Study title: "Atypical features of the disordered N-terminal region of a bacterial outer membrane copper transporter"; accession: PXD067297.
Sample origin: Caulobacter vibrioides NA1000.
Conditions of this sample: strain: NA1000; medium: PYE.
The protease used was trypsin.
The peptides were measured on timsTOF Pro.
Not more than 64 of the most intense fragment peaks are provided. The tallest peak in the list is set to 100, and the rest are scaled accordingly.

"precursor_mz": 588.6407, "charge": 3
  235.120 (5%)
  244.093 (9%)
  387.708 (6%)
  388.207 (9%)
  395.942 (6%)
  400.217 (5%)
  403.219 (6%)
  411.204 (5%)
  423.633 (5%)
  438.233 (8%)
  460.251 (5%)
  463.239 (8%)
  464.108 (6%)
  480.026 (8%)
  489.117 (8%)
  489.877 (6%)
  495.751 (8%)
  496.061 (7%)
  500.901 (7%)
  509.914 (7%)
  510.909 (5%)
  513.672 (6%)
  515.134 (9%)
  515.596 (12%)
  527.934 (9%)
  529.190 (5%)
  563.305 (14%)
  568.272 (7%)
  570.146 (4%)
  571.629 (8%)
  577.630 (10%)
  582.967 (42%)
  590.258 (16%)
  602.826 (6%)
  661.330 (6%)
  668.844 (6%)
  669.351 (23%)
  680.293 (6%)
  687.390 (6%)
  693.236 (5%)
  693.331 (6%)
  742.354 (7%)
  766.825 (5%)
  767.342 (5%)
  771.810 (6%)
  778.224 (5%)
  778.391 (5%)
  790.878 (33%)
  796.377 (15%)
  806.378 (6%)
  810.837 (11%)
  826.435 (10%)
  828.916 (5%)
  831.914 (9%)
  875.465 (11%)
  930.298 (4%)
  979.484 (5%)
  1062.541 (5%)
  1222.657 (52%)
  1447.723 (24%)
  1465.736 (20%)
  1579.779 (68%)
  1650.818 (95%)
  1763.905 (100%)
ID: LANENPHLTQKDVER
Chance of being right: 0.99
Modified residues: none
Calculated monoisotopic mass: 1762.8962 Da
Cleavages seen: 8 of 14
Neutral mass: 1762.900 Da
Stretches of unproven order: H7-L8, Q10-R15
Annotated peaks:
- 235.12: internal PH
- 244.09: internal NE
- 387.71: y6++
- 438.23: y7++
- 495.75: b9++
- 563.31: y9++
- 582.97: p-NH3+++
- 602.83: y10-H2O++
- 668.84: y11++
- 875.47: y7
- 1222.66: y10
- 1447.72: y12-H2O
- 1465.74: y12
- 1579.78: y13
- 1650.82: y14
- 1763.91: p